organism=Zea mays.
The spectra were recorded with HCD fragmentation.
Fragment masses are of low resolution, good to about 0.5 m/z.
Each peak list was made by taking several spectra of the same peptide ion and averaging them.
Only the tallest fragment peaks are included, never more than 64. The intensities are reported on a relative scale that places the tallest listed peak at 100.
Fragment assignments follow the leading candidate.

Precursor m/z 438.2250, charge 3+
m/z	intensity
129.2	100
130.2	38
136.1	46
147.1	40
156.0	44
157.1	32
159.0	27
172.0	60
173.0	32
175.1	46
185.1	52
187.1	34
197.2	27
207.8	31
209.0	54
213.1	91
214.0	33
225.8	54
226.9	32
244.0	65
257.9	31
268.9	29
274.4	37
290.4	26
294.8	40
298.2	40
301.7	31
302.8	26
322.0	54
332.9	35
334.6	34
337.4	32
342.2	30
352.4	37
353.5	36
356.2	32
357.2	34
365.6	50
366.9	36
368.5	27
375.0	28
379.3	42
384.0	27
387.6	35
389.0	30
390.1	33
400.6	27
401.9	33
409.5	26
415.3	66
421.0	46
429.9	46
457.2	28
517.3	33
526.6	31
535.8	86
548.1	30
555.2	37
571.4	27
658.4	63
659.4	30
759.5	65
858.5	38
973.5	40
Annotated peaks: y1 at 147.1, y2 at 244.0, y4 at 457.2, y6 at 658.4, y7 at 759.5, y8 at 858.5, y8++ at 429.9, y9 at 973.5, b2 at 172.0, b6-H2O++ at 268.9, y5 or y11++ at 571.4, y6 M+1 at 659.4
Match: NGAPDVTSNGRPK
Conf.: 99%
Modified residues: none
Chemical formula: C53H89N19O20
Calculated monoisotopic mass: 1311.6531 Da
Intensity explained: 21%
Residues the ladder does not order: N1-G2, A3-P4, S8-N9, G10-R11